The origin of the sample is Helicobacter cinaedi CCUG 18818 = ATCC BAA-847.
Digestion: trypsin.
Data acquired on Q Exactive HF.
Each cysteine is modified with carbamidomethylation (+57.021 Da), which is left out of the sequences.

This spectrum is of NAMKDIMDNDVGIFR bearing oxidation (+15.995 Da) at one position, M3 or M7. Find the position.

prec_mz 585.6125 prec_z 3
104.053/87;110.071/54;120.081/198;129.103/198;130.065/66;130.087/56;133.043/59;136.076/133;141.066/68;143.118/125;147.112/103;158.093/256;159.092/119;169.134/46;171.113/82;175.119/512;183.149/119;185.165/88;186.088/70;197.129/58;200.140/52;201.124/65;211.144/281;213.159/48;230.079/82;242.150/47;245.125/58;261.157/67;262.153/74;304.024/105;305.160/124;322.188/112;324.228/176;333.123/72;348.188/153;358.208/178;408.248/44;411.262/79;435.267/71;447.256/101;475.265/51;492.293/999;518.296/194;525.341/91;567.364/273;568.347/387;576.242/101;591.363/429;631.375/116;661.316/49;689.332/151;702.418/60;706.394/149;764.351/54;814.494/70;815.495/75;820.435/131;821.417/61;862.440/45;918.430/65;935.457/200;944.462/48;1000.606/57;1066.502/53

It is M3, and not M7, that fits b3 at 333.123, b5 at 576.242 and b6 at 689.332. Localized to M3: NAM[Oxidation]KDIMDNDVGIFR.

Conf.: high, 99%
Annotation:
* 104.053 = imm. M
* 120.081 = imm. F
* 143.118 = internal-GI-CO
* 158.093 = a2
* 171.113 = internal-GI
* 175.119 = y1
* 186.088 = b2
* 230.079 = internal-DN
* 305.160 = y2-NH3
* 322.188 = y2
* 333.123 = b3
* 435.267 = y3
* 475.265 = y4-NH3
* 492.293 = y4
* 576.242 = b5
* 591.363 = y5
* 689.332 = b6
* 706.394 = y6
* 820.435 = y7
* 918.430 = y8-NH3
* 935.457 = y8
* 1066.502 = y9